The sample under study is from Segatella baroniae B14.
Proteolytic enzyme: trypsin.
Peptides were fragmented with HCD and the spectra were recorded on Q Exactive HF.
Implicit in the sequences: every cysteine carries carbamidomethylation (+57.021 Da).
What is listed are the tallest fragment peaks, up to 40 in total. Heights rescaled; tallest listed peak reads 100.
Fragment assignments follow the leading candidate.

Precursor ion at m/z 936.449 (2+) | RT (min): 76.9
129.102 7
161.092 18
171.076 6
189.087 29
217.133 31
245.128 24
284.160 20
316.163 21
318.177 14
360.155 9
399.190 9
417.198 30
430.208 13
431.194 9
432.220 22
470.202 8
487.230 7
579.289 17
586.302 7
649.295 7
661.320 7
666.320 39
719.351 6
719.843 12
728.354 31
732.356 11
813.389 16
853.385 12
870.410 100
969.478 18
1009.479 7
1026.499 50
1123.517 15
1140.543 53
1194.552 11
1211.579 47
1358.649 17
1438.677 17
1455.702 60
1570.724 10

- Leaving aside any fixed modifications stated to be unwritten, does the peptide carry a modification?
  Modifications to report: none.

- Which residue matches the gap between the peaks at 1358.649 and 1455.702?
  With a residue mass of 97.053, proline (P) matches the gap of 97.053.

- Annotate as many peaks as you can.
  129.102 → y1-18
161.092 → a2
171.076 → b2-18
189.087 → b2
217.133 → internal PF-28
245.128 → internal PF
284.160 → b3-18
316.163 → internal PFA
318.177 → y3
360.155 → internal DPF
399.190 → b4-18
417.198 → b4
430.208 → internal PFAN
431.194 → internal DPFA
432.220 → y4
487.230 → internal PFANG
579.289 → y5
586.302 → internal PFANGV
649.295 → y6-17
661.320 → b6
666.320 → y6
719.351 → y14-18(2+)
719.843 → y14-17(2+)
728.354 → y14(2+)
732.356 → b7
813.389 → y7
853.385 → y8-17
870.410 → y8
969.478 → y9
1009.479 → y10-17
1026.499 → y10
1123.517 → y11-17
1140.543 → y11
1194.552 → y12-17
1211.579 → y12
1358.649 → y13
1438.677 → y14-17
1455.702 → y14
1570.724 → y15

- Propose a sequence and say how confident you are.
  TSLDPFANGVGFSFNGNK
Probability: 99%